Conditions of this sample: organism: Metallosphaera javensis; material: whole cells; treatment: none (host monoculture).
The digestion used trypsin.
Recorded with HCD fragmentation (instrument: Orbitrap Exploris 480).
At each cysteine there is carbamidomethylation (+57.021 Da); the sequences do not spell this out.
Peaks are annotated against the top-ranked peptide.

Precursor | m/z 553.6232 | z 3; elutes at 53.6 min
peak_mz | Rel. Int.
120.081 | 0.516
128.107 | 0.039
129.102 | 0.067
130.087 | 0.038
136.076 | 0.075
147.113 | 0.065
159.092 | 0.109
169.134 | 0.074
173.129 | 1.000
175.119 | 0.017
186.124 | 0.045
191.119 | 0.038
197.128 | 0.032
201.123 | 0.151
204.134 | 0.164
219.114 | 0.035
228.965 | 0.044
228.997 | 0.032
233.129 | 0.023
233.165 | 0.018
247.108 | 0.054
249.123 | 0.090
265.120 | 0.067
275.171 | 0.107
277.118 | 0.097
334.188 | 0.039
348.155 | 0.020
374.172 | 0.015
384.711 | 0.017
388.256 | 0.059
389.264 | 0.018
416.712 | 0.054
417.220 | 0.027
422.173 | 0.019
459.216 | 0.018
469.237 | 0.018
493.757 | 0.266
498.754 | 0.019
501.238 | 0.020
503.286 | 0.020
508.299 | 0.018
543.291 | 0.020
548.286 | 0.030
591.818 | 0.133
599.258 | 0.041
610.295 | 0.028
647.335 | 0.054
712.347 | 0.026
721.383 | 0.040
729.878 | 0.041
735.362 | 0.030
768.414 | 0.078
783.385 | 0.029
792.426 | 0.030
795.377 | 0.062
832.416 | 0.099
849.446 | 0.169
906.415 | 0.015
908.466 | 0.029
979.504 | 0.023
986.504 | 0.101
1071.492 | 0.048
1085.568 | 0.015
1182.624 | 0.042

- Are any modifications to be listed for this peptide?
  No, there is none to report.

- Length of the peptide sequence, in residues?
  Its length is 16 residues.

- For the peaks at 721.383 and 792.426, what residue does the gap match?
  Observed 71.043, residue mass 71.037, matched to alanine (A).

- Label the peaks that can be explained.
  120.08 Imm-F, 129.10 y1-H2O, 130.09 y1-NH3, 147.11 y1, 169.13 internal PV-CO, 173.13 a2, 186.12 y2-H2O, 191.12 internal AF-CO, 197.13 internal PV, 201.12 b2, 204.13 y2, 219.11 internal AF, 249.12 internal FE-CO, 275.17 y3, 277.12 internal FE, 334.19 internal PVH, 374.17 internal FEP, 388.26 y4, 416.71 y9-NH3^2, 493.76 y10^2, 503.29 y5, 543.29 y11^2, 591.82 y12^2, 647.34 y13-H2O^2, 721.38 y7, 729.88 y14^2, 792.43 y8, 832.42 y9-NH3, 849.45 y9, 986.50 y10, 1085.57 y11, 1182.62 y12

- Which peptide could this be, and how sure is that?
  {"SLFEPVHGAAFDIAGK": "99%"}

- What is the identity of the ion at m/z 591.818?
  The ion observed at m/z 591.818 is y12^2. It represents the last 12 residues (PVHGAAFDIAGK), charge 2+.

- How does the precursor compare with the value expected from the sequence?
  m/z calculated: 553.6227. Resulting error: +0.8 ppm.